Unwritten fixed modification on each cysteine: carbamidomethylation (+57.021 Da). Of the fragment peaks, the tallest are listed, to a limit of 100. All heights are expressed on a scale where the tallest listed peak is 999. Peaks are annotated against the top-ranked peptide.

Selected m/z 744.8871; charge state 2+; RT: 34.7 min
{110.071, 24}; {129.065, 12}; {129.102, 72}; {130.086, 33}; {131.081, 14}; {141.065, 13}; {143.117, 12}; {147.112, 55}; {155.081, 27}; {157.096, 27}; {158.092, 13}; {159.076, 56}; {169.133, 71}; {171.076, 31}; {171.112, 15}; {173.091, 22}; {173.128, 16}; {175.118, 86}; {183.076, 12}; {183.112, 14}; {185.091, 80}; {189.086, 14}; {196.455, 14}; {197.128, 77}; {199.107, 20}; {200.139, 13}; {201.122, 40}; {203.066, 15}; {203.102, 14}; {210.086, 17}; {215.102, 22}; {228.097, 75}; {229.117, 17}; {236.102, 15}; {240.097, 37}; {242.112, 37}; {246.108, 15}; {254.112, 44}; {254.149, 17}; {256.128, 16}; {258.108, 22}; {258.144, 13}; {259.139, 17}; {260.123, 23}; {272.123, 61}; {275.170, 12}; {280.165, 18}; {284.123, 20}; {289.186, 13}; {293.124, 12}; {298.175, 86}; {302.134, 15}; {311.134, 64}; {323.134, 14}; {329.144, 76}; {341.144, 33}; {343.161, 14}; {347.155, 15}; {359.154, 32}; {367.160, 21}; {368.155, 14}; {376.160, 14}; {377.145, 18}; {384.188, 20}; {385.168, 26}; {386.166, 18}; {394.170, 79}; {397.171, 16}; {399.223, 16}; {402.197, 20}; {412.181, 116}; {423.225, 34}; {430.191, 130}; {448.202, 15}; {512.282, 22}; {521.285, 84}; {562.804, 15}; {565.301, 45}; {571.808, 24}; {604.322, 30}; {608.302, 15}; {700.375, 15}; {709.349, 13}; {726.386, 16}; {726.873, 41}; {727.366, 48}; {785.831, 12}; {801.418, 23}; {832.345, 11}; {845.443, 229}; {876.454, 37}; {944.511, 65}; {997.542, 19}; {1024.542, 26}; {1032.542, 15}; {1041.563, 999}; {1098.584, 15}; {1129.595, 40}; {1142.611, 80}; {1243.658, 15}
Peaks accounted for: 175.118: y1 +R | 845.443: y8 | 423.225: y8(2+) | 944.511: y9 +V | 1041.563: y10 +P | 521.285: y10(2+) | 1142.611: y11 +T | 571.808: y11(2+) | 1243.658: y12 +T | 159.076: b2 +AS | 246.108: b3 +S | 347.155: b4 +T | 448.202: b5 +T | 158.092: y1-NH3 | 726.386: y7-H2O | 1024.542: y10-NH3 | 512.282: y10-H2O(2+) | 562.804: y11-H2O(2+) | 141.065: b2-H2O | 228.097: b3-H2O | 329.144: b4-H2O | 430.191: b5-H2O | 131.081: a2 | 157.096: internal-PS-CO | 169.133: internal-PV-CO | 171.076: internal-ST-H2O | 171.112: internal-TP-CO | 173.128: internal-VT-CO | 183.112: internal-VT-H2O | 185.091: internal-PS | 189.086: internal-ST | 197.128: internal-PV | 199.107: internal-TP | 201.122: internal-VT | 203.102: internal-TT | 254.112: internal-PSS-H2O | 272.123: internal-PSS | 280.165: internal-TPV-H2O | 298.175: internal-TPV | 386.166: internal-PSSN | 399.223: internal-TTPV | 402.197: internal-SSNL
Candidate sequences:
1) ASSTTPVTPSSNLAR (prob. 99%)
PTMs: none
Calculated mass: 1487.7580 Da
Matched intensity: 65%
Protein: CAP-Gly domain containing linker protein 1 (CLIP1, A0A671VVG4)
Organism: Sparus aurata

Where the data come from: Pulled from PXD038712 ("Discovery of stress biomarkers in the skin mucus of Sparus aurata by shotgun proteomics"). The sample was prepared from Sparus aurata. Sample conditions: material: skin mucus; treatment: hypoxia. The protease used was trypsin. Instrument = Q Exactive.